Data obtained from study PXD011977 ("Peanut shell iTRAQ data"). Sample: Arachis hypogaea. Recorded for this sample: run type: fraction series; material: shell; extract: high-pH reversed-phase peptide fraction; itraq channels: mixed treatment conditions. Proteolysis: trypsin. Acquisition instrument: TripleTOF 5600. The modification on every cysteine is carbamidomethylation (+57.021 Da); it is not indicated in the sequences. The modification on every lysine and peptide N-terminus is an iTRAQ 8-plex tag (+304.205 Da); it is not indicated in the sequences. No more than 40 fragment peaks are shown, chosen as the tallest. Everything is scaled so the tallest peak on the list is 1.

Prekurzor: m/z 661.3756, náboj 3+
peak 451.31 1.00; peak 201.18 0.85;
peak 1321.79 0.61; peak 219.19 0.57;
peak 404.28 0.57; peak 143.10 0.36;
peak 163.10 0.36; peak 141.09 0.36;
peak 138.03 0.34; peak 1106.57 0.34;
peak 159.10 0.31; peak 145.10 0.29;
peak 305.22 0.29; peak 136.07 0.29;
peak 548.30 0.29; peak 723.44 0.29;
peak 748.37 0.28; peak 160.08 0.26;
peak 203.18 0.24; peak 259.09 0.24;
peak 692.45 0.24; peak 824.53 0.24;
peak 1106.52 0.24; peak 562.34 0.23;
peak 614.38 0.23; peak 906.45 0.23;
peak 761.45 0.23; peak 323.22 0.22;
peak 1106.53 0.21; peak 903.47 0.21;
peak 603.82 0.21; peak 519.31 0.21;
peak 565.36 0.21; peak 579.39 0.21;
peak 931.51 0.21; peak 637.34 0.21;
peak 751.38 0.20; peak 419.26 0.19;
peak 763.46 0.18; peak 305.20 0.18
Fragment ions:
- y1 +K, 451.31
- y2 +Q, 579.39
- y3 +I, 692.45
- b4, 748.37
- b6 +SA, 906.45
- b8 +AE, 1106.52
- y2-NH3, 562.34
- y8-H2O(2+), 565.36
Top hit: DAEQSAAELAIQK 99%
Chemical formula: C71[13C]14H144N22[15N]2O29; Calculated monoisotopic mass: 1981.0941 Da; Cleavages seen: 6 of 12; Neutral mass: 1981.105 Da; Residues whose order the peaks leave open: D1-Q4, S5-A6, A7-E8, L9-A10